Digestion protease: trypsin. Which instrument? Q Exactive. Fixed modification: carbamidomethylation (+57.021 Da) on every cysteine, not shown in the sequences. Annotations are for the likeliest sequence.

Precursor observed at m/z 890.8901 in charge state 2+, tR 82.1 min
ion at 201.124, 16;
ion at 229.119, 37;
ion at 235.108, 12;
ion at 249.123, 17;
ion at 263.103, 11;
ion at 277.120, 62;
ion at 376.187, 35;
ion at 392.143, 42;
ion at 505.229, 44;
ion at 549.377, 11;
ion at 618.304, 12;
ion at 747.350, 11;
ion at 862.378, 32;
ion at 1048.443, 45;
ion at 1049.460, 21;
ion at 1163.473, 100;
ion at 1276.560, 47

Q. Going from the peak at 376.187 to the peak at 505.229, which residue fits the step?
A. The gap comes to 129.042. The residue that fits is glutamate (E), residue mass 129.043.

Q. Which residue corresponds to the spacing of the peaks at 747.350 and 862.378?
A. Between the peaks lies a gap of 115.028, matching aspartate (D), for which the residue mass is 115.027.

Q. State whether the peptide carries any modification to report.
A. No, none.

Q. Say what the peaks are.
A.
  747.350 y6
  862.378 y7
  1048.443 y9
  1276.560 y11
  229.119 b2
  376.187 b3
  505.229 b4
  1163.473 b10
  201.124 a2
  235.108 DF-CO internal
  249.123 FE-CO internal
  263.103 DF internal
  277.120 FE internal
  392.143 DFE internal

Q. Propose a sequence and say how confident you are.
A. IDFEIDGEDEENDLK, 0.99

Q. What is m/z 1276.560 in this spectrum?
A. What appears at m/z 1276.560 is y11, namely the last 11 residues (IDGEDEENDLK), charge 1+.

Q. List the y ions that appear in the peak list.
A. y6, y7, y9 and y11.

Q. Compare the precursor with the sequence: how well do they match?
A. Against the calculated m/z of 890.8916, the error is -1.7 ppm.